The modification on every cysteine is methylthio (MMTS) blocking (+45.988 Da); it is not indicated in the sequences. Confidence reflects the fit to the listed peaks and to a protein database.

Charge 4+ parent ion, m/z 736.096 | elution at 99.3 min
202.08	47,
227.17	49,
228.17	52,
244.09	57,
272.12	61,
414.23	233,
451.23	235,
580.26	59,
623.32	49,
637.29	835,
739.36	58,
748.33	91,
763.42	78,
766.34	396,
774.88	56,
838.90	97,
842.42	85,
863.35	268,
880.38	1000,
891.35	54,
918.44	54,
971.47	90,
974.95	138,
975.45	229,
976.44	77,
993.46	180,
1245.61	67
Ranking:
1. KVGEPTTEETKEFAEASNINEGEFER (prob. 90%)
Modifications: none
Formula: C125H193N33O49
Theoretical neutral mass: 2940.3625 Da
Bonds covered: 11 of 25
Taxon: Saccharomyces cerevisiae
Precursor neutral mass: 2940.355 Da
Stretches of unproven order: K1-V2, G3-E4, P5-E8, T10-E15, A16-N18, F24-R26
Ion assignments: 202.08 is SN internal, 228.17 is b2, 244.09 is NE internal, 272.12 is AEA internal, 414.23 is b4, 451.23 is y3, 580.26 is y4, 637.29 is y5, 748.33 is y6-H2O, 766.34 is y6, 838.90 is b15²⁺, 842.42 is b8, 863.35 is y7-NH3, 880.38 is y7, 971.47 is b9, 974.95 is b18²⁺, 975.45 is y8-H2O, 976.44 is y8-NH3, 993.46 is y8

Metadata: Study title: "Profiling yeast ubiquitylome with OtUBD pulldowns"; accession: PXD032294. The biological source of the sample is Saccharomyces cerevisiae. Experimental condition: material: whole cell lysate, affinity pulldown eluate; medium: YPD; time: mid-exponential phase. Protease used: trypsin. Instrument for these spectra: Q Exactive.